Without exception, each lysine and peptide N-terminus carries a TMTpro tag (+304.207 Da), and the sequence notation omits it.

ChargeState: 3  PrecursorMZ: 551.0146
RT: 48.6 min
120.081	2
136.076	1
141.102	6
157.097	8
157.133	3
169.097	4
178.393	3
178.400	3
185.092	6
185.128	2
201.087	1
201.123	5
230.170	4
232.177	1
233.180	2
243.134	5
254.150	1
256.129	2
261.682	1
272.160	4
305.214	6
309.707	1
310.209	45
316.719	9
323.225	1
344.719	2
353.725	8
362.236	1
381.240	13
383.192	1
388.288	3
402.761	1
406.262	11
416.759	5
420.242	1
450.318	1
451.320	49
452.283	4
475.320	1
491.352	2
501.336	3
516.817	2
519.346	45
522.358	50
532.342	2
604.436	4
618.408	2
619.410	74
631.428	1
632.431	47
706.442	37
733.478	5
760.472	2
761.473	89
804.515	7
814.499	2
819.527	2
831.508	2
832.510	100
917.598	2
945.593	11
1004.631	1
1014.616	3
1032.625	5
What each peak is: y1 +K at 451.320; y2 +A at 522.358; y2^2 at 261.682; y3 +P at 619.410; y3^2 at 310.209; y4 +S at 706.442; y4^2 at 353.725; y5 +I at 819.527; b1 +T at 406.262; b2 +L at 519.346; b3 +L at 632.431; b4 +E at 761.473; b5 +A at 832.510; b6 +I at 945.593; b7 +S at 1032.625; y4-H2O^2 at 344.719; b2-H2O at 501.336; b5-H2O at 814.499; b7-H2O at 1014.616; a2 at 491.352; a3 at 604.436; a4 at 733.478; a5 at 804.515; a6 at 917.598; a7 at 1004.631; int. PA-CO at 141.102; int. SP-CO at 157.097; int. AI-CO at 157.133; int. PA at 169.097; int. SP at 185.092; int. AI at 185.128; int. EA at 201.087; int. IS at 201.123; int. LE at 243.134; int. AIS-H2O at 254.150; int. SPA at 256.129; int. AIS at 272.160; intact tag at 305.214
Proposed sequence: TLLEAISPAK
Match confidence: high, 99%
Chemical formula: C63[13C]14H133N13[15N]4O21
Error: +0.4 ppm
Source protein: Protein STB1 (STB1, P42845)
Residues the ladder does not order: none

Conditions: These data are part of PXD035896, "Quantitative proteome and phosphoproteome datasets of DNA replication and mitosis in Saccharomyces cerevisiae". The sample originates from Saccharomyces cerevisiae. Recorded for this sample: strain: W303; material: cells; genotype: wild type; medium: YEPD (yeast extract, peptone, glucose); method: TMT isobaric labelling. Proteolysis: trypsin. Ions fragmented via HCD.